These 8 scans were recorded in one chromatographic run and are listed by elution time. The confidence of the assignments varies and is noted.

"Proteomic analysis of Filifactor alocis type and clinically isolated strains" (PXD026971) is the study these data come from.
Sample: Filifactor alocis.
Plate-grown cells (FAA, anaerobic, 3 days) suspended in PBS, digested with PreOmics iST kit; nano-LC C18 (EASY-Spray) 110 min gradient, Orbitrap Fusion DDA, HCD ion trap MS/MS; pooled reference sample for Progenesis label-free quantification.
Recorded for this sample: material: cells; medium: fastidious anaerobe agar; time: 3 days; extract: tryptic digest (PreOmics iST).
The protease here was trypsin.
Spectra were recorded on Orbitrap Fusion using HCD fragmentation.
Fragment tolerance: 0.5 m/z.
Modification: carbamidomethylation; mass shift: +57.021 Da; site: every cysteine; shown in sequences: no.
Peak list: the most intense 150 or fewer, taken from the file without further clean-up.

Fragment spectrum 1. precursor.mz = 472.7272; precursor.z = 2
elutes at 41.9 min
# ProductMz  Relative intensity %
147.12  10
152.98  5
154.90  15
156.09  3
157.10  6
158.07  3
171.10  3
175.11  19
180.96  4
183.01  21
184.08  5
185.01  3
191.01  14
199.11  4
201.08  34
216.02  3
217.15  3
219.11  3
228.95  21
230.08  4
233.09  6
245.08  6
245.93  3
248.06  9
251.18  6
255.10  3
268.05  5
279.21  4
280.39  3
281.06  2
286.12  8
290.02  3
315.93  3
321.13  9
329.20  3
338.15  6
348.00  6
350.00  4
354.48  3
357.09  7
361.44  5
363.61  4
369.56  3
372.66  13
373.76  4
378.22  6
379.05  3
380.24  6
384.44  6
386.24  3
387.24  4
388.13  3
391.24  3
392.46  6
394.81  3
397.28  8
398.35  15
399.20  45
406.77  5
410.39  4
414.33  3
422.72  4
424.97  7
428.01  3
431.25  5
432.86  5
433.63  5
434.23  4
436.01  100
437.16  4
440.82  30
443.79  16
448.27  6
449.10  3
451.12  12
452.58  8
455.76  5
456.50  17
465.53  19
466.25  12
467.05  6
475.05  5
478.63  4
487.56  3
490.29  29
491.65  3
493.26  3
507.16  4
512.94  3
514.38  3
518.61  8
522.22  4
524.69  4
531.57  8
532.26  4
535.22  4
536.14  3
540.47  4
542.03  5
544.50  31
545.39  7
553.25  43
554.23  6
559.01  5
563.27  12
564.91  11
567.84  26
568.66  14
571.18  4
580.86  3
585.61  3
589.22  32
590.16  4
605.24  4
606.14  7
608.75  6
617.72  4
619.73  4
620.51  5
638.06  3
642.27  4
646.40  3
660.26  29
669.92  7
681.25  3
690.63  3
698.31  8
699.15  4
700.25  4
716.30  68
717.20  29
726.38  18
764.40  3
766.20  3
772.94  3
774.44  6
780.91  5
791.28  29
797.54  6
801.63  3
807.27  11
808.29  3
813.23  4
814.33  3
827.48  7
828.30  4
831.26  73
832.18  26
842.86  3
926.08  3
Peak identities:
* 175.11 = y1+
* 338.15 = y2+
* 466.25 = y3+
* 553.25 = y4+
* 716.30 = y5+
* 831.26 = y6+
* 228.95 = b2+
* 321.13 = y2-NH3+
* 535.22 = y4-H2O+
* 698.31 = y5-H2O+
* 589.22 = b5-H2O+
* 201.08 = a2+
* 554.23 = y4+ iso1
* 699.15 = y5-H2O+ iso1
* 717.20 = y5+ iso1
* 832.18 = y6+ iso1
Proposed peptide: LDYSQYR (0.98)
Source protein: ATP synthase subunit alpha (atpA, D6GTQ8)

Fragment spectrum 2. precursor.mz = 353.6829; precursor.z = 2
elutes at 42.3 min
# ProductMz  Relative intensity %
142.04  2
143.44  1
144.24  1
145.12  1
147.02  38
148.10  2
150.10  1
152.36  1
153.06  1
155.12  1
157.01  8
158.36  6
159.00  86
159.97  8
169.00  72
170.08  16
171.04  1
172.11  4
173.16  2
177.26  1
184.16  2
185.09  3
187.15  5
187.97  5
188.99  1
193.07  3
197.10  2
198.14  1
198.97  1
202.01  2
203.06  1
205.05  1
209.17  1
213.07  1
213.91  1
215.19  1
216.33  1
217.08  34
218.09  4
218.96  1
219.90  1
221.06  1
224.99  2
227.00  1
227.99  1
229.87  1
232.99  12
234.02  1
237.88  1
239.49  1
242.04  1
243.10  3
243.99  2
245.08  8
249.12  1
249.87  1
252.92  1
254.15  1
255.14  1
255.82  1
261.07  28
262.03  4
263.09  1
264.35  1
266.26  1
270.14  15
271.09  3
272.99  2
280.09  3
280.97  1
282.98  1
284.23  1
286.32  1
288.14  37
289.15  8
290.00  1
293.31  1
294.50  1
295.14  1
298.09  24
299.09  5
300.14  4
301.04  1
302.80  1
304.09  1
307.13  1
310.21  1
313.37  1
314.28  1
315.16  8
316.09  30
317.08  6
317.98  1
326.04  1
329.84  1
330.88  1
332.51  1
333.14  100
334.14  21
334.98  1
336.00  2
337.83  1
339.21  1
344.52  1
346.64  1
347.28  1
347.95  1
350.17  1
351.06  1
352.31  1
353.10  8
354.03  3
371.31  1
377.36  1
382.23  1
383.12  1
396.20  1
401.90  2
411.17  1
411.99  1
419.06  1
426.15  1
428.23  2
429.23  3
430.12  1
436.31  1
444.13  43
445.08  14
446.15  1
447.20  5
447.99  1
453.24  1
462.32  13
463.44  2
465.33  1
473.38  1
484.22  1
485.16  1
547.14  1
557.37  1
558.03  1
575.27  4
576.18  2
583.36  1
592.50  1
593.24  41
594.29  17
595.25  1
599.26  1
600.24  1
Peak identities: -
Proposed peptide: unassigned

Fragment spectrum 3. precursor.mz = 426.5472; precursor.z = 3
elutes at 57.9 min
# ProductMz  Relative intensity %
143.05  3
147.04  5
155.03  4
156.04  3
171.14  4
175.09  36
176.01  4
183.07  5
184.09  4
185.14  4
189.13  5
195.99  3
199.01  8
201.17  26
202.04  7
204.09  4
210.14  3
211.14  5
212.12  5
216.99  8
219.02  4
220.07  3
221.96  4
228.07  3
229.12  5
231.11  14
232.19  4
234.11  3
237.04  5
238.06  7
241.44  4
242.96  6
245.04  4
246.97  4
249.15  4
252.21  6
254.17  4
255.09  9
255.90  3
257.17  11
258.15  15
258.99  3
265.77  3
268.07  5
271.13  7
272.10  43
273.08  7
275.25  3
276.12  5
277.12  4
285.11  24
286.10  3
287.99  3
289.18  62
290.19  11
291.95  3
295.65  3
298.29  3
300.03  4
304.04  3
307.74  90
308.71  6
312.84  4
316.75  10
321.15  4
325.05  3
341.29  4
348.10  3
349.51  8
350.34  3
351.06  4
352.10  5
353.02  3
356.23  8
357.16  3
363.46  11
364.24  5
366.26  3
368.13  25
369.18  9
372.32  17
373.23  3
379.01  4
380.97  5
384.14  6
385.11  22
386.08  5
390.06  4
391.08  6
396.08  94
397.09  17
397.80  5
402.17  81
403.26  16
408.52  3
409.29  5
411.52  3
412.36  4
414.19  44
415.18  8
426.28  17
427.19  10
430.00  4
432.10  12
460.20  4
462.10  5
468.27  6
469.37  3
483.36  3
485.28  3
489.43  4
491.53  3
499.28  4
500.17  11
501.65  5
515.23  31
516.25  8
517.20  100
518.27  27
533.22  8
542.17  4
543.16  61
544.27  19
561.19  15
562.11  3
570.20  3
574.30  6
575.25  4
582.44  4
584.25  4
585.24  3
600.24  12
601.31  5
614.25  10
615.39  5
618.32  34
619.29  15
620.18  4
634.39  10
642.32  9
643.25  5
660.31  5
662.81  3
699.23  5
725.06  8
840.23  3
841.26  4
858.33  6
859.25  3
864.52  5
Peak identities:
* 175.09 = y1+
* 289.18 = y2+
* 402.17 = y3+
* 517.20 = y4+
* 618.32 = y5+
* 864.52 = y7+
* 414.19 = b3+
* 561.19 = b4+
* 660.31 = b5+
* 500.17 = y4-NH3+
* 600.24 = y5-H2O+
* 396.08 = b3-H2O+
* 642.32 = b5-H2O+
* 372.32 = b6-H2O++
* 533.22 = a4+
* 272.10 = y2-NH3+ or b4-H2O++
* 543.16 = b4-H2O+ or b9-H2O++
* 397.09 = b3-H2O+ iso1
* 403.26 = y3+ iso1
* 415.18 = b3+ iso1
* 518.27 = y4+ iso1
* 562.11 = b4+ iso1
* 619.29 = y5+ iso1
Proposed peptide: EFHFVTDINR (0.99)
Source protein: Glutaminase (glsA, D6GSL0)

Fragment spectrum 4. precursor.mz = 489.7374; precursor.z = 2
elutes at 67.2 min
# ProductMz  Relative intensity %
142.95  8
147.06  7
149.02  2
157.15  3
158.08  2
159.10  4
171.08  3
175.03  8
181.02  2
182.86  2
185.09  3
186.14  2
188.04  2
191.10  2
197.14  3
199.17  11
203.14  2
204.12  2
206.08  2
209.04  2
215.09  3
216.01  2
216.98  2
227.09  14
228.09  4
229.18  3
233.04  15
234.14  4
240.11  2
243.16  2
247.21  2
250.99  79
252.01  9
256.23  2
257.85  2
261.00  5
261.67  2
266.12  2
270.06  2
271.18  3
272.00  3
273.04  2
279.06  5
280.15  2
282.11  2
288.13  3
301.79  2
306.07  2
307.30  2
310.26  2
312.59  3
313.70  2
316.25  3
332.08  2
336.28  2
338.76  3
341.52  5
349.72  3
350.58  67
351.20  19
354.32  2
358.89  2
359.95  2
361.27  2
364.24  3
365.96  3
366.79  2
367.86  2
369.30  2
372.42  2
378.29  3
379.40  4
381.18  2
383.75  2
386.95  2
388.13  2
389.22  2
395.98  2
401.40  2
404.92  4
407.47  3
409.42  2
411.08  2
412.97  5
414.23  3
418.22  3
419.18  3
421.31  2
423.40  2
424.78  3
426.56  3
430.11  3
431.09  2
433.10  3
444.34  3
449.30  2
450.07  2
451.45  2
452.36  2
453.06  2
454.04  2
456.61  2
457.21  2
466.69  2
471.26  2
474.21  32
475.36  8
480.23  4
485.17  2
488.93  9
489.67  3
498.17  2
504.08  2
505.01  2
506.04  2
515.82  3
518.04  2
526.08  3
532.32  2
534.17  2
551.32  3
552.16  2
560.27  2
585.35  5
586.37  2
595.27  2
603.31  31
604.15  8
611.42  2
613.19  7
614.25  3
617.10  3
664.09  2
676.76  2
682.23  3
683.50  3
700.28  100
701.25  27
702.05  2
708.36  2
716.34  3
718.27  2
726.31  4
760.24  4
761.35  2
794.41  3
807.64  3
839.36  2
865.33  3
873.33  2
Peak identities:
* 175.03 = y1+
* 288.13 = y2+
* 474.21 = y3+
* 603.31 = y4+
* 700.28 = y5+
* 350.58 = y5++
* 279.06 = b2+
* 261.00 = b2-H2O+
* 250.99 = a2+
* 159.10 = W immonium
* 475.36 = y3+ iso1
* 604.15 = y4+ iso1
* 701.25 = y5+ iso1
Proposed peptide: DYPEWIR (0.90)
Source protein: Uncharacterized protein (HMPREF0389_01030, D6GQQ5)

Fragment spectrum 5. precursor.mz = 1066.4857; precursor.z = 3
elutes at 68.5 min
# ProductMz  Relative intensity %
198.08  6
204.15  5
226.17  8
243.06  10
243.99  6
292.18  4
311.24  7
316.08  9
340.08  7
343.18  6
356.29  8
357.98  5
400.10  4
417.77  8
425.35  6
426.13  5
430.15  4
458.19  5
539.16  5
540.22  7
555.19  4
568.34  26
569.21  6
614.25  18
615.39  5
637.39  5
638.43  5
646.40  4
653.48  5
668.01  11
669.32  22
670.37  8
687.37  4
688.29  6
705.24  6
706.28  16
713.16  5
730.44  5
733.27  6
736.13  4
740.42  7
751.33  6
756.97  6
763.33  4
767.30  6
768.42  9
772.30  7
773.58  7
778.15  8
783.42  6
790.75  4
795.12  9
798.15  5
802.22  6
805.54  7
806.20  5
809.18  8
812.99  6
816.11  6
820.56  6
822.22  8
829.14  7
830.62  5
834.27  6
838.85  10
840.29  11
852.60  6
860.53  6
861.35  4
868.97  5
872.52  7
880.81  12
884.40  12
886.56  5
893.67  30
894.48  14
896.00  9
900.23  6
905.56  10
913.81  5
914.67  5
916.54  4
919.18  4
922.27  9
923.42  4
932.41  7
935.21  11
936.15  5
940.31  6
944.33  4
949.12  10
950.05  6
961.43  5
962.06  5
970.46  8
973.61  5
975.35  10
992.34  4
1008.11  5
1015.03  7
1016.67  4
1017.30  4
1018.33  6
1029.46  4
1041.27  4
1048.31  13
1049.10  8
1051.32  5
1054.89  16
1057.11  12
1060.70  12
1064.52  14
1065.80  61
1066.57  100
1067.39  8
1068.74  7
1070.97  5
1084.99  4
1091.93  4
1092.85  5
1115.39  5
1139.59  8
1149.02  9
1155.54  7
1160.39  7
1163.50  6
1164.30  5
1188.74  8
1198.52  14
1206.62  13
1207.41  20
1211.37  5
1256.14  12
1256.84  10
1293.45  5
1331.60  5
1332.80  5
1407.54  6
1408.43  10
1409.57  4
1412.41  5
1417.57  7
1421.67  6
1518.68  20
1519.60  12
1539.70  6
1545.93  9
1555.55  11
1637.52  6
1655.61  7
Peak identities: -
Proposed peptide: none found

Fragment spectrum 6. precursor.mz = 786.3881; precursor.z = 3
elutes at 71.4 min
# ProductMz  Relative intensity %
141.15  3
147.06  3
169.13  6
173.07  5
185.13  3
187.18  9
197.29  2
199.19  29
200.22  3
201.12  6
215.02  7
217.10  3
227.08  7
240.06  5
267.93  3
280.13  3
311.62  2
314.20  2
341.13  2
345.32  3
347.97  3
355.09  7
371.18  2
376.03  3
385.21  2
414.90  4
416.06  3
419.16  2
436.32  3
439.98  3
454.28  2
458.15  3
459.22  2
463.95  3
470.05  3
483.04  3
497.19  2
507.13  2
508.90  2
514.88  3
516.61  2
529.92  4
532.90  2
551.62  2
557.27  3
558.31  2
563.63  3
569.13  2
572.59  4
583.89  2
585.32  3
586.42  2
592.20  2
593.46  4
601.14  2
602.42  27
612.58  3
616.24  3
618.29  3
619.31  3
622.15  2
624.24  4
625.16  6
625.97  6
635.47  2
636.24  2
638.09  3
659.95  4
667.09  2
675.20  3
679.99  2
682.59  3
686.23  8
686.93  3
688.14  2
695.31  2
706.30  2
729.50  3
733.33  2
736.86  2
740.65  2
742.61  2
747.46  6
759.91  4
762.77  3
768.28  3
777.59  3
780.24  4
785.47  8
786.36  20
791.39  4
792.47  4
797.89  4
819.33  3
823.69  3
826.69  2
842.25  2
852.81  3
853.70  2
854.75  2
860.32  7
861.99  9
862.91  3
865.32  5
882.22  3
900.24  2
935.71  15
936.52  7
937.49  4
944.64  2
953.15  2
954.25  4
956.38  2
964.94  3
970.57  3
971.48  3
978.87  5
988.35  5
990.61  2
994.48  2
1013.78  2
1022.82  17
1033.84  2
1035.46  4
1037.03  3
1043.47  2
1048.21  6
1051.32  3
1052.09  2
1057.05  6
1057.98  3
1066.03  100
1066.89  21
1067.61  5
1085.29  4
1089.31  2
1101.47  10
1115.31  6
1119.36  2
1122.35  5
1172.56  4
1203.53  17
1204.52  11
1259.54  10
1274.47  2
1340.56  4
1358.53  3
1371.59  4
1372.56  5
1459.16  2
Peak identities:
* 791.39 = y6+
* 861.99 = y14++
* 935.71 = y15++
* 1022.82 = y17++
* 1066.03 = y18++
* 227.08 = b2+
* 314.20 = b3+
* 635.47 = b6+
* 1203.53 = b11-H2O+
* 602.42 = b11-H2O++
* 199.19 = a2+
* 1204.52 = b11-H2O+ iso1
Proposed peptide: LISSSFQTEDIETDYSLRPR (0.90)
Source protein: Holliday junction branch migration complex subunit RuvB (ruvB, D6GTP7)

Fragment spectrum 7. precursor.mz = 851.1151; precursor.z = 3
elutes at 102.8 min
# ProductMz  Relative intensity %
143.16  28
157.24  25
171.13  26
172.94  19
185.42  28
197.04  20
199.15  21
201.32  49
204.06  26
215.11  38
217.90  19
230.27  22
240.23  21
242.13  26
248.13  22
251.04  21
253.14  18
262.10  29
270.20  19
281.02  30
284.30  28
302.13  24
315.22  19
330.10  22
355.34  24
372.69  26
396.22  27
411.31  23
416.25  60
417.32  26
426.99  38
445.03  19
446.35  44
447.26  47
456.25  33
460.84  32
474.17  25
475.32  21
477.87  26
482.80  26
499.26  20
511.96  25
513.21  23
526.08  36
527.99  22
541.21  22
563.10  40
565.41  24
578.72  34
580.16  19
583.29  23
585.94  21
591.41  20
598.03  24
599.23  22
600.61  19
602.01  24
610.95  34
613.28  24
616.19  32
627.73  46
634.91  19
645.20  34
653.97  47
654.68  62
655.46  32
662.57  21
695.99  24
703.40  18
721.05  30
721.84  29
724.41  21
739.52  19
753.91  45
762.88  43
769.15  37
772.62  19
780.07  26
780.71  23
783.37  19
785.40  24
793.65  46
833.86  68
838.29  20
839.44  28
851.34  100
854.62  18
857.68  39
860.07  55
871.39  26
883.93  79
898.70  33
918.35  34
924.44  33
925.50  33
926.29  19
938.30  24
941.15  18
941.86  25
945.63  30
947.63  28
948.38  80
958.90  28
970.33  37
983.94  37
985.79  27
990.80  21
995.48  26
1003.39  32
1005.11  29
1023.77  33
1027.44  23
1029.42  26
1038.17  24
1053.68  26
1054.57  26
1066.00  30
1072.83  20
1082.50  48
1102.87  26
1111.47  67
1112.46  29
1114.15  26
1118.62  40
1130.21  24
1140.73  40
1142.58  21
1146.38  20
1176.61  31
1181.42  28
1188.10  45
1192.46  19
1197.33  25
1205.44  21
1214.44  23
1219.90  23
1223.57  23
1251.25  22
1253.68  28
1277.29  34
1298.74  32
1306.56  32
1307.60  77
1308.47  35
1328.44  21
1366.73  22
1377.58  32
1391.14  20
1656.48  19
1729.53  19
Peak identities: -
Proposed peptide: unknown

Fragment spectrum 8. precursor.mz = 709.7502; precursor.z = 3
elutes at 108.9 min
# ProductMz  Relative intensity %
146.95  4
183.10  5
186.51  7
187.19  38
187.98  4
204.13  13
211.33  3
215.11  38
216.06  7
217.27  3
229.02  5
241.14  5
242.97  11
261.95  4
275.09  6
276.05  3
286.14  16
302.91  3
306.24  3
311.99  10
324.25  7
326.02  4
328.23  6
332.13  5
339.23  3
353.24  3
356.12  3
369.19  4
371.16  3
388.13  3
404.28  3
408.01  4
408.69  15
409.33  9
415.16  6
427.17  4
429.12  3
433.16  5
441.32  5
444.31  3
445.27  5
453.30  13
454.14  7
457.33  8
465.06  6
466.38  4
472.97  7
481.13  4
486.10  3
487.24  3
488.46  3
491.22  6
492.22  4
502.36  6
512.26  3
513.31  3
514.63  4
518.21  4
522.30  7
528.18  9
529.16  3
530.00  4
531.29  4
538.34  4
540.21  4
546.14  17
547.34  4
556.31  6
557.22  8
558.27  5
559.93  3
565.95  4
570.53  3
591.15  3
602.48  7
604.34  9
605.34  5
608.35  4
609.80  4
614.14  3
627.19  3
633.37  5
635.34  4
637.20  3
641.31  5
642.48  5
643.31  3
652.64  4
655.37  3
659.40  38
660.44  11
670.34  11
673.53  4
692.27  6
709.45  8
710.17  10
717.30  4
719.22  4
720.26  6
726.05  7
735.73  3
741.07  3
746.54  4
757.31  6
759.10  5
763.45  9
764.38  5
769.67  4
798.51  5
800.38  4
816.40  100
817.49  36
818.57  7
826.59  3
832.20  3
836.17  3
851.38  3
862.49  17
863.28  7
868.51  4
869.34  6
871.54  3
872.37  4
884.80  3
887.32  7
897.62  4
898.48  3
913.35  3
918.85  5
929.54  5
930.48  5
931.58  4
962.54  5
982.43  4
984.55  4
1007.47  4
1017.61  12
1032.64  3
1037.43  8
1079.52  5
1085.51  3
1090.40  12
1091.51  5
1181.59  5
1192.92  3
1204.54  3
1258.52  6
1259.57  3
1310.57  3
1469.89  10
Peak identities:
* 404.28 = y4+
* 491.22 = y5+
* 604.34 = y6+
* 816.40 = y8+
* 408.69 = y8++
* 929.54 = y9+
* 215.11 = b2+
* 286.14 = b3+
* 433.16 = b4+
* 659.40 = b6+
* 862.49 = b16++
* 415.16 = b4-H2O+
* 187.19 = a2+
* 605.34 = y6+ iso1
* 660.44 = b6+ iso1
* 817.49 = y8+ iso1
Proposed peptide: TLAFLIPILESIPDISSGIK (0.95)
Source protein: DEAD/DEAH box helicase (HMPREF0389_00381, D6GS25)